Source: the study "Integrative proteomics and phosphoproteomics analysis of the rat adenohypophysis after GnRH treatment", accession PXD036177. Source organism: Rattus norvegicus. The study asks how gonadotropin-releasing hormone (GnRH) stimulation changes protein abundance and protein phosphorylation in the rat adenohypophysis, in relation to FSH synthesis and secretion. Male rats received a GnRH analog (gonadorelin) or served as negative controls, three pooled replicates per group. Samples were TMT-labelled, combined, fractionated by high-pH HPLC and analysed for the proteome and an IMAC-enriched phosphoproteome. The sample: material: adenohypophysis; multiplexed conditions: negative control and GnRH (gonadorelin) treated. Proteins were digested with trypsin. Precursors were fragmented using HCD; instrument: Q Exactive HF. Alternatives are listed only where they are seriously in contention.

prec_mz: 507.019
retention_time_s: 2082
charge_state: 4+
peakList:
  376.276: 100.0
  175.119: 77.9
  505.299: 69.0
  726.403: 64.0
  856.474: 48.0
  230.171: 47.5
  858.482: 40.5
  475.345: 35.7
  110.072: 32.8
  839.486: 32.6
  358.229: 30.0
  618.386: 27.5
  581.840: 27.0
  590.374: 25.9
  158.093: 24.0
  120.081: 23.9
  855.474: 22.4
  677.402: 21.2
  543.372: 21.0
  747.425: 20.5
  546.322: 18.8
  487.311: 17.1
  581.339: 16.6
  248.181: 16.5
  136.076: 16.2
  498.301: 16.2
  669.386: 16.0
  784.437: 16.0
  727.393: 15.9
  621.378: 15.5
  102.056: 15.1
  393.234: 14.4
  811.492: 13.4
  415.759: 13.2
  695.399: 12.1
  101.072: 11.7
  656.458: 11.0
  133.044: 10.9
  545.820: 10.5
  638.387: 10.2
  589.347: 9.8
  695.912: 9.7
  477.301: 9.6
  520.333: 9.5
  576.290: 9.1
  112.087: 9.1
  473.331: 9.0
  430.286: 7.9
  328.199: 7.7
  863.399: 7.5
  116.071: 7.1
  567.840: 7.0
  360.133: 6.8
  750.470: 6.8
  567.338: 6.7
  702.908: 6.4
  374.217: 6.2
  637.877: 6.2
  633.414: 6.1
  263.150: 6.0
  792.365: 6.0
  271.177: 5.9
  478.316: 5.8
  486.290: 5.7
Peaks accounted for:
  101.072 imm Q
  102.056 imm E
  120.081 imm F
  133.044 imm C(cam)
  230.171 cleaved tag
  358.229 b1
  360.133 int C[+57.0215]AQ
  376.276 y1
  475.345 y2
  477.301 a2
  505.299 b2
  590.374 y3
  618.386 b3
  677.402 y4
  747.425 b4
Best match: [+229.1629]-QFLEC[+57.0215]AQNQSDVK[+229.1629]
P(correct): 0.99
Alternative assignments: none found
Molecular formula: C81[13C]8H143N21[15N]2O28S; Monoisotopic mass: 2024.0403 Da; Backbone bonds with an ion: 8 of 12; Observed mass: 2024.047 Da